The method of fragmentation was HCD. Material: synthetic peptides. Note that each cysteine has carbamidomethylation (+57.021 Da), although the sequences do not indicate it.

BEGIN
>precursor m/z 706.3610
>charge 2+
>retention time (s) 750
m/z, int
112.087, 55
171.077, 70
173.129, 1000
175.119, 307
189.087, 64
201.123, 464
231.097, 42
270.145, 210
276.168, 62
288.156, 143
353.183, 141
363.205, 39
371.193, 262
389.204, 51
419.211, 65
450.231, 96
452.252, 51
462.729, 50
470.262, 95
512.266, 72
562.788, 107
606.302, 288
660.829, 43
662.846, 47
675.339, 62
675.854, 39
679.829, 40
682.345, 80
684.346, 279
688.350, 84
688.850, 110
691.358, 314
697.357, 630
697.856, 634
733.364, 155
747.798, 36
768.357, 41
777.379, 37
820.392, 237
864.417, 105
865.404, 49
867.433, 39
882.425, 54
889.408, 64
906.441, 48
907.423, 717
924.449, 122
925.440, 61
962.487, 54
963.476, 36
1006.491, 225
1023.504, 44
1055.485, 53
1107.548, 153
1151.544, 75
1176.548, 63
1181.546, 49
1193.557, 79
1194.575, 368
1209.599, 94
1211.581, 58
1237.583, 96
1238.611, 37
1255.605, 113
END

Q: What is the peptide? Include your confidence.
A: SISTVSSGSRSSTR [0.99]

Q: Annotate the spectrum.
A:
ion	m/z
imm R-NH3	112.087
internal ST-H2O	171.077
a2	173.129
y1	175.119
internal ST	189.087
b2	201.123
b3-H2O	270.145
y2	276.168
b3	288.156
y3	363.205
b4-H2O	371.193
b4	389.204
y8^2	419.211
y4	450.231
y9^2	462.729
b5-H2O	470.262
y10^2	512.266
y11^2	562.788
y12^2	606.302
y13^2	662.846
prec-H2O^2	697.357
prec-NH3^2	697.856
y7-NH3	733.364
y8-NH3	820.392
y9-H2O	906.441
y9-NH3	907.423
y9	924.449
b10	962.487
y10-NH3	1006.491
y10	1023.504
y11-NH3	1107.548
y12-NH3	1194.575
y12	1211.581